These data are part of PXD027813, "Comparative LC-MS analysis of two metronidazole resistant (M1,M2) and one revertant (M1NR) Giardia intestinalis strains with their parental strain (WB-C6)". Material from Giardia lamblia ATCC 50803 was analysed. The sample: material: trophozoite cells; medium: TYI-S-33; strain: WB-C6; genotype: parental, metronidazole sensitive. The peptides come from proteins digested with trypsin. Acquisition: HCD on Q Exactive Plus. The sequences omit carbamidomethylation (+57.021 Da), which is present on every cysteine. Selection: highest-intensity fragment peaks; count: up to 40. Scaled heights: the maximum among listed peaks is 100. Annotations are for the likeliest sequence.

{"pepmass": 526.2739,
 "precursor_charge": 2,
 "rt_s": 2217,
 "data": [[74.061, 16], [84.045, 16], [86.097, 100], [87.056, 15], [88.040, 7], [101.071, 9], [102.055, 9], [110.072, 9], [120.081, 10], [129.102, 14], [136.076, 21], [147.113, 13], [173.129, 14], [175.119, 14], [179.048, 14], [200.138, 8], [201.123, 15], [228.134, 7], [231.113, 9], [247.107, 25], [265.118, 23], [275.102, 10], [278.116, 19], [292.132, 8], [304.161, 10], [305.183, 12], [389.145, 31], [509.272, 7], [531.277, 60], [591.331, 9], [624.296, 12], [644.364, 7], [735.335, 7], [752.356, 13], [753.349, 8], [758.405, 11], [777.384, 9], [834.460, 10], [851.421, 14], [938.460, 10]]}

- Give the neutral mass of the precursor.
  The neutral mass is 1050.533 Da, from (m/z − 1.00728) × 2.

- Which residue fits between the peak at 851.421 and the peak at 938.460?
  They sit 87.039 apart, and that matches serine (S) (residue mass 87.032).

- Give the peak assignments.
  84.045 → imm(Q-NH3)
86.097 → imm(L/I)
88.040 → imm(D)
101.071 → imm(Q)
129.102 → y1-H2O
136.076 → imm(Y)
147.113 → y1
173.129 → a2
201.123 → b2
509.272 → y4
624.296 → y5
735.335 → y6-NH3
752.356 → y6
851.421 → y7
938.460 → y8

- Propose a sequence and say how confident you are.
  LSVQDAQYK (confidence 0.99)
Apparently also in the isolation window: EYNLPEGTK/2 at m/z 525.76, with y3 305.183, y5 531.277, y6 644.364, y7 758.405